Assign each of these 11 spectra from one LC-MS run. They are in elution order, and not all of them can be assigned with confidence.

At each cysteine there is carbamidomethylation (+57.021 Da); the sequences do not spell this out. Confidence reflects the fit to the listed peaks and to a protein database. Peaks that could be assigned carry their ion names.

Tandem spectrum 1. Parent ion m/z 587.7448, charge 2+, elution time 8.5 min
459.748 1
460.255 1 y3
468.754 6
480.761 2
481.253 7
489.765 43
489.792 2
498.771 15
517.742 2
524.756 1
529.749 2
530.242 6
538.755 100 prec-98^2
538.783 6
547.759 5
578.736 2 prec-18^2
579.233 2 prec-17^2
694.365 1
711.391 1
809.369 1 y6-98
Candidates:
1) [Gln->pyro-Glu]-QRS[Phospho]IS[Phospho]ERR | 90%
Precursor error: +4.9 ppm
Matched intensity: 52%
Taxon: Homo sapiens

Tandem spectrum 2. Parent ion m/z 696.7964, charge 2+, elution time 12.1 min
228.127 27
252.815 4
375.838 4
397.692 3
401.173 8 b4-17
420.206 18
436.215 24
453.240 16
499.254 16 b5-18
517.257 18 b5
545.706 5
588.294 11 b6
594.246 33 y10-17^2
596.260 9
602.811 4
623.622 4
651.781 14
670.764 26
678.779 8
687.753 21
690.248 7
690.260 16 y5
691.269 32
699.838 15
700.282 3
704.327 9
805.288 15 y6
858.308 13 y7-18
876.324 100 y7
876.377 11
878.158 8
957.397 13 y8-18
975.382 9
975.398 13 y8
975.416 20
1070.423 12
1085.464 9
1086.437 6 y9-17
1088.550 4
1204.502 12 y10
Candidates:
1) STTQVADSGY[Phospho]QR | 90%
Precursor error: +4.6 ppm
Matched intensity: 45%
Taxon: Homo sapiens

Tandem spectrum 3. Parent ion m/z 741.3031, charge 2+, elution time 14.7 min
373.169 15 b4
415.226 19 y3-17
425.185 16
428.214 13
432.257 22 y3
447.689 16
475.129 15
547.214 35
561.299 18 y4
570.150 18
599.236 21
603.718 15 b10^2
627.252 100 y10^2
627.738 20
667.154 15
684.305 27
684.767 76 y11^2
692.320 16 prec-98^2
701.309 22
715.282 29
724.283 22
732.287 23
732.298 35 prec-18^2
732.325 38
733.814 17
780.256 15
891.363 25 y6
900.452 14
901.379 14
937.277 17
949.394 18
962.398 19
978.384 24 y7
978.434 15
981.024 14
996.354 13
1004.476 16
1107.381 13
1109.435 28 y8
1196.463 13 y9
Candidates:
1) LDGSMSY[Phospho]SEREK | 95%
Precursor error: +0.8 ppm
Matched intensity: 44%
Taxon: Homo sapiens

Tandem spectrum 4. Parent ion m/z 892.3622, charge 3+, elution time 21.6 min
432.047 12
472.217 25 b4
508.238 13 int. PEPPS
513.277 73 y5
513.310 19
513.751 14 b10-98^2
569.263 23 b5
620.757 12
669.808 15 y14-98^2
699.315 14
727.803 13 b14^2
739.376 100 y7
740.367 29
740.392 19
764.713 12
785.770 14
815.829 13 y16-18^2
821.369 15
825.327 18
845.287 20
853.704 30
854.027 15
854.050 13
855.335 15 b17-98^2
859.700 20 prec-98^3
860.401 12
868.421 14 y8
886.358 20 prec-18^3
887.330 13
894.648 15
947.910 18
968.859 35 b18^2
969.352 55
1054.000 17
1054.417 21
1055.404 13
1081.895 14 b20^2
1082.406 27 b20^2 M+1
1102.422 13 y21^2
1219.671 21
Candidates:
1) REEGPPPPS[Phospho]PDGASS[Phospho]DAEPEPPSGR | 55%
2) REEGPPPPS[Phospho]PDGAS[Phospho]SDAEPEPPSGR | 20%
3) REEGPPPPSPDGAS[Phospho]S[Phospho]DAEPEPPSGR | 10%
Taxon: Homo sapiens

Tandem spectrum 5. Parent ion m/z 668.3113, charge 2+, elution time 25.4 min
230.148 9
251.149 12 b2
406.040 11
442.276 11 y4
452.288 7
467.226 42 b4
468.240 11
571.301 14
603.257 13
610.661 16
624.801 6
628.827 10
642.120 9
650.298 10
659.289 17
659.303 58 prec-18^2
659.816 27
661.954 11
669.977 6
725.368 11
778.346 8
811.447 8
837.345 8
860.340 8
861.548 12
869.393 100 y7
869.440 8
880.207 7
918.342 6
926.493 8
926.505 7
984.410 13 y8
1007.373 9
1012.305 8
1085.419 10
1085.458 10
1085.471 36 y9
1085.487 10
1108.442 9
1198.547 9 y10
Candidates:
1) HLTDPSY[Phospho]GIPR | 99%
Precursor error: +4.5 ppm
Matched intensity: 47%
Taxon: Homo sapiens

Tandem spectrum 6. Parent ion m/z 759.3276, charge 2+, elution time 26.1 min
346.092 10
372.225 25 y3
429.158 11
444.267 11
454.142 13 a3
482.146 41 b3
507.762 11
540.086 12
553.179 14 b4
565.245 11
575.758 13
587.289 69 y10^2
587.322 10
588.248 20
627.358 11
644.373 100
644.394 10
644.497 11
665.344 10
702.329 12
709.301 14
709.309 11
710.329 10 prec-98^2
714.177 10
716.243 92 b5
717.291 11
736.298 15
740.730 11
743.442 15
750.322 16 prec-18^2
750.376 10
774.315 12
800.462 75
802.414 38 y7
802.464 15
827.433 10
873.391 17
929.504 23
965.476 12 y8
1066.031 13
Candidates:
1) TY[Phospho]HAYPDFAPQK | 85%
Precursor error: +1.2 ppm
Matched intensity: 39%
Taxon: Homo sapiens

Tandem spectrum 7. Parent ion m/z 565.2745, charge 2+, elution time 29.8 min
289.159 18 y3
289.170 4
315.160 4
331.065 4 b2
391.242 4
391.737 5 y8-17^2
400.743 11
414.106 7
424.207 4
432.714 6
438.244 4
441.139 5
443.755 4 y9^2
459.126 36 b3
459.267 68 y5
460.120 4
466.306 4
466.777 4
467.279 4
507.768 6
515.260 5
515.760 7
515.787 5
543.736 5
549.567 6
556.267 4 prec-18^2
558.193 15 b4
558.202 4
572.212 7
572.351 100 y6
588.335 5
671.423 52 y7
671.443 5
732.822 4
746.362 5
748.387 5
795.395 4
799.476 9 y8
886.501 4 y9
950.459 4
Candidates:
1) Y[Phospho]SQVLGLGGR | 95%
Precursor error: +1.4 ppm
Matched intensity: 70%
Taxon: Homo sapiens

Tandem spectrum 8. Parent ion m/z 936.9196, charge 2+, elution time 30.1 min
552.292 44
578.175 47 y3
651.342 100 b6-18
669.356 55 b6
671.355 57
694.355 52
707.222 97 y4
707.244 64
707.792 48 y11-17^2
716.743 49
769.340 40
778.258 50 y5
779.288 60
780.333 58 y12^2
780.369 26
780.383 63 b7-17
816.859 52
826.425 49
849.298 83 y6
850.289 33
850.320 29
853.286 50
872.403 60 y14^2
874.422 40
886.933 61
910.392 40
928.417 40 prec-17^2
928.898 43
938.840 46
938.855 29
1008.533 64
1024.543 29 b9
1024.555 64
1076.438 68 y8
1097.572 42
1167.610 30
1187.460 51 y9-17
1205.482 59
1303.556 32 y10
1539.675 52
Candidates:
1) ELAQQVQQVAAEY[Phospho]CR | 99%
Precursor error: +0.5 ppm
Matched intensity: 43%
Taxon: Homo sapiens

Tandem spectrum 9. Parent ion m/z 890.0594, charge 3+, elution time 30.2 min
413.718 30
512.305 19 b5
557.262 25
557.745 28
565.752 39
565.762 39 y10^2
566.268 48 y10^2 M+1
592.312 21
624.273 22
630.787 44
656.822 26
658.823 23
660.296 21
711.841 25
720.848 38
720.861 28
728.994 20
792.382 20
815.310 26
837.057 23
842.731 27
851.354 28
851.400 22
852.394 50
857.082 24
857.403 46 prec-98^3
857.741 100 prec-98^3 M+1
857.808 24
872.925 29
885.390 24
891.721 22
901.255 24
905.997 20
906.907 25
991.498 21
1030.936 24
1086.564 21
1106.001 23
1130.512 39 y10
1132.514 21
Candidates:
1) EGVILTNESAAS[Phospho]TGQPDNDVTEGQR | 25%
2) EGVILTNES[Phospho]AASTGQPDNDVTEGQR | 15%
3) EGVILT[Phospho]NESAASTGQPDNDVTEGQR | 10%
4) EGVILTNESAAST[Phospho]GQPDNDVTEGQR | 5%

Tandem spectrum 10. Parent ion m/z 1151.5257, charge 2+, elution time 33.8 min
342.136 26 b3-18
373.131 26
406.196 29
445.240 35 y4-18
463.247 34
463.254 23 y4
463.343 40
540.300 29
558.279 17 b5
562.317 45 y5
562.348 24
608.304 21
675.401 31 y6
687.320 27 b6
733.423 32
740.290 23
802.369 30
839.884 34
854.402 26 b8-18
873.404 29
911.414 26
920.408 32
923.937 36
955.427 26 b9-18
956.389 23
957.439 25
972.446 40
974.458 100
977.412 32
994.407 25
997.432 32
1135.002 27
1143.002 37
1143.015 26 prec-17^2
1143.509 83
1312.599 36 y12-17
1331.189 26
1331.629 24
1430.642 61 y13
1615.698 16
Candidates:
1) EETVVENATPDY[Phospho]AAGLVSTQK | 90%
Precursor error: -2.0 ppm
Matched intensity: 29%
Taxon: Homo sapiens

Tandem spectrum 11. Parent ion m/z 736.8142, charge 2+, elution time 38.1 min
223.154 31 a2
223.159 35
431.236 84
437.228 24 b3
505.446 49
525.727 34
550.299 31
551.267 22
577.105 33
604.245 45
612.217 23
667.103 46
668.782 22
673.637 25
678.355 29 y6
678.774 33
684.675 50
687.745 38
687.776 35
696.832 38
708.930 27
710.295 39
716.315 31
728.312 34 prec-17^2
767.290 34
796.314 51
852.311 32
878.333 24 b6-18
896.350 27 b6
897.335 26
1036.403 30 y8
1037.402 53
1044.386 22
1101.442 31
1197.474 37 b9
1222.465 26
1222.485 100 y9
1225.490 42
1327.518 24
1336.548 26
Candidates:
1) HLWDY[Phospho]TFGPEK | 99%
Precursor error: -2.4 ppm
Matched intensity: 23%
Taxon: Homo sapiens

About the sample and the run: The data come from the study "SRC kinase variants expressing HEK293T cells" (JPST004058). This one is from Homo sapiens. Experimental condition: strain: HEK293T; material: cell lysate; extract: TiO2 phosphopeptide enrichment. The protein sample was treated with trypsin for digestion.